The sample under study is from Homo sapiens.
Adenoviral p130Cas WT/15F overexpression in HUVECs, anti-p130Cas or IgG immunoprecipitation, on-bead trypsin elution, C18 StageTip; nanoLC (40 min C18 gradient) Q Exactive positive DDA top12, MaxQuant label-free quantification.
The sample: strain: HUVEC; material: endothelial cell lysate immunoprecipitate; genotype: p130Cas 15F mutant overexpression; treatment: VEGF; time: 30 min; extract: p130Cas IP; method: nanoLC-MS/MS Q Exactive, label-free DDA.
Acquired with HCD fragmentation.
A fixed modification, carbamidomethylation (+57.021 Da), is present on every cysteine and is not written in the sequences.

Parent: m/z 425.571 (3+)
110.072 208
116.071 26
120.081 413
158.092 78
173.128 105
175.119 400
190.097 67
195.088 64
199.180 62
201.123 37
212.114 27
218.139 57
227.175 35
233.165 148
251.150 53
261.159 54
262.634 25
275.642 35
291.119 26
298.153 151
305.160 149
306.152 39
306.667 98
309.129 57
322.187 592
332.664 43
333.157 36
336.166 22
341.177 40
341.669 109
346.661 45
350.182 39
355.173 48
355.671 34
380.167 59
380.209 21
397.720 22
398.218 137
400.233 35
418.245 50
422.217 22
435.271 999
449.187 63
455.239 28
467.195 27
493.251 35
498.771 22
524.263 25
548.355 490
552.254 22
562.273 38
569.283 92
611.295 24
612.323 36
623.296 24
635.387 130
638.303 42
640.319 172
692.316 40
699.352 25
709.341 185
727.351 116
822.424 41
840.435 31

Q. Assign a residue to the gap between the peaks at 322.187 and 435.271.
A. The residue mass of leucine or isoleucine (L/I) is 113.084, which matches the gap of 113.084.

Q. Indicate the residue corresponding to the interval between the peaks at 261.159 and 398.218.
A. A residue mass of 137.059, that of histidine (H), matches the observed gap of 137.059.

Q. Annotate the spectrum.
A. 110.072 imm H; 120.081 imm F; 158.092 y1-NH3; 173.128 int(SL-CO); 175.119 y1; 195.088 int(HG); 199.180 int(LL-CO); 201.123 int(SL); 218.139 y3++; 227.175 int(LL); 233.165 a2; 251.150 int(LH); 261.159 b2; 305.160 y2-NH3; 309.129 int(HGN); 322.187 y2; 355.173 b7-H2O++; 380.167 int(HGNA); 380.209 b3-H2O; 398.218 b3; 418.245 y3-NH3; 422.217 int(LHGN); 435.271 y3; 455.239 b4; 498.771 y9-H2O++; 548.355 y4; 552.254 b5-NH3; 569.283 b5; 612.323 a6; 623.296 b6-NH3; 635.387 y5; 640.319 b6; 699.352 a7; 709.341 b7-H2O; 727.351 b7; 822.424 b8-H2O; 840.435 b8

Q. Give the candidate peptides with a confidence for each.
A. FLHGNASLLFR 99%

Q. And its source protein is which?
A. Breast cancer anti-estrogen resistance protein 1 (BCAR1, P56945), residues 596 to 606.

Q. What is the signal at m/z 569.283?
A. For m/z 569.283, the assignment is b5: the first 5 residues (FLHGN), charge 1+.

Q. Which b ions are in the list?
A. b2, b3, b4, b5, b6, b7 and b8.